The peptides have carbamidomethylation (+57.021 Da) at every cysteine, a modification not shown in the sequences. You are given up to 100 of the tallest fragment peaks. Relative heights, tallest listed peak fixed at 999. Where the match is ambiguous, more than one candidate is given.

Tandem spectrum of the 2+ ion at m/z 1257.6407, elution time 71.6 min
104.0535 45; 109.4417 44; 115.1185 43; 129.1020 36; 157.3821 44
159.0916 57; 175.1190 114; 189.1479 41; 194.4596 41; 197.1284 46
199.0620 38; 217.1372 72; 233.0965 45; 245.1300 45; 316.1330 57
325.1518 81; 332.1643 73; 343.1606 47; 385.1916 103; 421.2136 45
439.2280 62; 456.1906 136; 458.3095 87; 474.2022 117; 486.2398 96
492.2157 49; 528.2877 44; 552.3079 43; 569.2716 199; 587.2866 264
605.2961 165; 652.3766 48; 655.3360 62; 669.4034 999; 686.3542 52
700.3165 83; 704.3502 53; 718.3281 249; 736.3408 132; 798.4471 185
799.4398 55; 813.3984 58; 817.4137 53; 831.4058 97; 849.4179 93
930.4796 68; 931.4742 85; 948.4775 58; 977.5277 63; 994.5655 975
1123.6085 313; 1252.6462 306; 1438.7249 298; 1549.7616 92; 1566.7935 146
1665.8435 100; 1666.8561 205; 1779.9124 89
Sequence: MLSATTMIVQWEEPVEPNGLIR
How sure: 99%
Next best: none close
Modifications: none
Elemental formula: C111H180N28O34S2
Monoisotopic mass: 2513.2658 Da
Share of listed intensity explained: 73%
Bonds covered: 14 of 21
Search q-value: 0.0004
Order not shown by the fragments: M1-L2, A4-T6, P14-V15, P17-N18, G19-I21
Ion assignments:
m/z 669.4034: y6
m/z 994.5655: y9
m/z 1123.6085: y10
m/z 1252.6462: y11
m/z 1438.7249: y12
m/z 587.2866: b6-18
m/z 718.3281: b7-18
m/z 798.4471: y7
m/z 605.2961: b6
m/z 1566.7935: y13
m/z 736.3408: b7
m/z 175.1190: y1
m/z 385.1916: b4-18
m/z 1665.8435: y14
m/z 831.4058: b8-18
m/z 486.2398: b5-18
m/z 849.4179: b8
m/z 1549.7616: y13-17
m/z 458.3095: y4
m/z 332.1643: b3
m/z 217.1372: a2
m/z 930.4796: b9-18
m/z 977.5277: y9-17
m/z 948.4775: b9
m/z 159.0916: imm W
m/z 652.3766: y6-17
m/z 197.1284: int PV
m/z 233.0965: int TM
m/z 104.0535: imm M
m/z 245.1300: b2

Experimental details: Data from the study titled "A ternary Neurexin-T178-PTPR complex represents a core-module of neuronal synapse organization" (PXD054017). Organisms in this study: Mus musculus and Rattus norvegicus. Proteins were digested with trypsin.